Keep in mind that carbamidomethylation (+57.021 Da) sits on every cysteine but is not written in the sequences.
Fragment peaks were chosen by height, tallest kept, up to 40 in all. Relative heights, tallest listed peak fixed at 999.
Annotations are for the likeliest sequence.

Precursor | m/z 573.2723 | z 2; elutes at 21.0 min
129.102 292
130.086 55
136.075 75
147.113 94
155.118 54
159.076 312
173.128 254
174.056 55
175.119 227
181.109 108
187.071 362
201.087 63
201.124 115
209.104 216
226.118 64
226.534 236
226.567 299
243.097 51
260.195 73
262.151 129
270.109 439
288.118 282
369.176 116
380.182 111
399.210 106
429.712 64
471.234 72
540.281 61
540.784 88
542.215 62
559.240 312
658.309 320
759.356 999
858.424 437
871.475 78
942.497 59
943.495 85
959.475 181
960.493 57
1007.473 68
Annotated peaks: [(159.076, "a2"), (173.128, "int(TV-CO)"), (175.119, "y1"), (187.071, "b2"), (201.124, "int(TV)"), (262.151, "y2"), (270.109, "b3-H2O"), (288.118, "b3"), (369.176, "b4-H2O"), (380.182, "y6++"), (399.210, "y3"), (429.712, "y7++"), (471.234, "y8-H2O++"), (542.215, "y4-NH3"), (559.240, "y4"), (658.309, "y5"), (759.356, "y6"), (858.424, "y7"), (959.475, "y8")]
Top candidate: DATVTVCHSR
ID confidence: near certain
Next best: nothing close
Mods: only the fixed ones | Elemental formula: C45H76N16O17S | Calculated mass: 1144.5295 Da | Error: +0.5 ppm | Backbone bonds with an ion: 8 of 9 | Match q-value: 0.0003 | Organism: Fervidobacterium changbaicum | Observed mass: 1144.530 Da | Specificity: one end was not made by the enzyme | Order not shown by the fragments: D1-A2

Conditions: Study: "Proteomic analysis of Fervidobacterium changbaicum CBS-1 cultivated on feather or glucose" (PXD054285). This sample is of Fervidobacterium changbaicum origin. Recorded for this sample: strain: CBS-1; genome: CP026721. The sample was digested using trypsin. Instrument = Orbitrap Exploris 480.